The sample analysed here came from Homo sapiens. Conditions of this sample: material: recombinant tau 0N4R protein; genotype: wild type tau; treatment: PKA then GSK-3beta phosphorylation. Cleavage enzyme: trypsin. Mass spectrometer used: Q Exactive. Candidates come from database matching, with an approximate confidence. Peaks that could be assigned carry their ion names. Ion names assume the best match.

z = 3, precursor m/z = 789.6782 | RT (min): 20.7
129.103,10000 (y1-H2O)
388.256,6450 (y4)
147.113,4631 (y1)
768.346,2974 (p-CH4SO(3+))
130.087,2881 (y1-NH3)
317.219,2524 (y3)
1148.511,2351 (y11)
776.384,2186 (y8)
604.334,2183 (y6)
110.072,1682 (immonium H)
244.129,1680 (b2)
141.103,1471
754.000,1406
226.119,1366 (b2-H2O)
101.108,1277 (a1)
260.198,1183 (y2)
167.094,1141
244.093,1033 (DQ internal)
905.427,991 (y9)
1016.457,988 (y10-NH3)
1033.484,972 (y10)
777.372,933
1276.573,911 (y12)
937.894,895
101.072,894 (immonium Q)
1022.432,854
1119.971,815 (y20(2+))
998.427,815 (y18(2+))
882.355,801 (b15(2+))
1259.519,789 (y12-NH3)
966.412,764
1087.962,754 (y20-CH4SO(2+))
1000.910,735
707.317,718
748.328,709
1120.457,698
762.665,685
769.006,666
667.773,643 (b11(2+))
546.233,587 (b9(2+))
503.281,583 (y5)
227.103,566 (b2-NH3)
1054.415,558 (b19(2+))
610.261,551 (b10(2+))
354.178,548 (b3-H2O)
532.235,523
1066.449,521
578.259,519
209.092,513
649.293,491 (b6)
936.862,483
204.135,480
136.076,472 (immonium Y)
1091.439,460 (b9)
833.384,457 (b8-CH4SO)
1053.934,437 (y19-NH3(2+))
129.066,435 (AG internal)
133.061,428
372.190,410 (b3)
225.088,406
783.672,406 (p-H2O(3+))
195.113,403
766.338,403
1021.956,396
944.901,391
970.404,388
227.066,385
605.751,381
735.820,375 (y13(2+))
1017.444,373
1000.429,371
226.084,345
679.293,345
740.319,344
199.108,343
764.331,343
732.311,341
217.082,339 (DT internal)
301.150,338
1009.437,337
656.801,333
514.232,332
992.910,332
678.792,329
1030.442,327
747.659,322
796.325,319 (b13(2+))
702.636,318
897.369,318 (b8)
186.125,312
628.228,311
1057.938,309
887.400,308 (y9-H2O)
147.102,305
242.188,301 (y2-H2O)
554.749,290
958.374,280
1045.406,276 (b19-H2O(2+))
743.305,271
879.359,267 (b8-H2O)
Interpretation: KDQGGYTM(+15.99)H(+57.02)QDQEGDTDAGLK
Match probability: 90%
Competing matches: none
Modifications: oxidation on M8 and carbamidomethylation on H9; Molecular formula: C95H147N29O40S; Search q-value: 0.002; Source protein: Microtubule-associated protein tau (MAPT, P10636); Location: 24-44; Stretches of unproven order: G4-Y6, T7-M8, G14-D15